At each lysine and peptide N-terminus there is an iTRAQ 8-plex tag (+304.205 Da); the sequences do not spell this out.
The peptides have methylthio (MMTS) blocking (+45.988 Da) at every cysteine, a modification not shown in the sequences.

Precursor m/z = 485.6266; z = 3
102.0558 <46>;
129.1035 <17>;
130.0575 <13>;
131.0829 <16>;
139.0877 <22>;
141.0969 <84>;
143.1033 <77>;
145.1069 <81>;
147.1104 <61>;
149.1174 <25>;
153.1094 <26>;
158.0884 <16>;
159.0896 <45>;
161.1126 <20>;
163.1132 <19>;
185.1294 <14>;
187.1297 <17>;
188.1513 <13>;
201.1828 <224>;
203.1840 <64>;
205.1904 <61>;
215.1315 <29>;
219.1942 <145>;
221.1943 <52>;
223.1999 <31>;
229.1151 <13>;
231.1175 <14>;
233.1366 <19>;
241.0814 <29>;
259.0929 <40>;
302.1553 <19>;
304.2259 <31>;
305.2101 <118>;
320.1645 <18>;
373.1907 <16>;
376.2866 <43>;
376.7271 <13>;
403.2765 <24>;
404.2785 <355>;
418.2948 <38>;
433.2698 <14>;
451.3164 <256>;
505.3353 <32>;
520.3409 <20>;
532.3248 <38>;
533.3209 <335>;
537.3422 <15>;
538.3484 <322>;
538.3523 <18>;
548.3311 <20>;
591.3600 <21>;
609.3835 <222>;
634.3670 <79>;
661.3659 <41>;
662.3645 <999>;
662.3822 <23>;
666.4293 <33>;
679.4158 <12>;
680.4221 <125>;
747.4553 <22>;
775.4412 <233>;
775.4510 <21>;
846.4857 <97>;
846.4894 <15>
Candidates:
#1 VEEIAASK (99%)
PTMs: only the fixed ones | Error: -1.5 ppm | Intensity explained: 63% | Bond coverage: 7 of 7 | Organism: Homo sapiens | Observed mass: 1453.858 Da
Peak labels: {"102.0558": "imm E", "185.1294": "IA internal", "241.0814": "EE-H2O internal", "259.0929": "EE internal", "305.2101": "cleaved tag", "376.2866": "a_1", "404.2785": "b_1", "451.3164": "y_1", "520.3409": "y_2-H2O", "533.3209": "b_2", "538.3484": "y_2", "609.3835": "y_3", "634.3670": "a_3", "662.3645": "b_3", "680.4221": "y_4", "747.4553": "a_4", "775.4510": "b_4", "846.4857": "b_5"}

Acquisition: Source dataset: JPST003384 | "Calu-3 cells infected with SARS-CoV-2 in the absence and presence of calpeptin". The specimen is from Homo sapiens. Experimental condition: strain: Calu-3; material: cells. Peptides were produced with trypsin as the protease. The instrument used was TripleTOF 5600.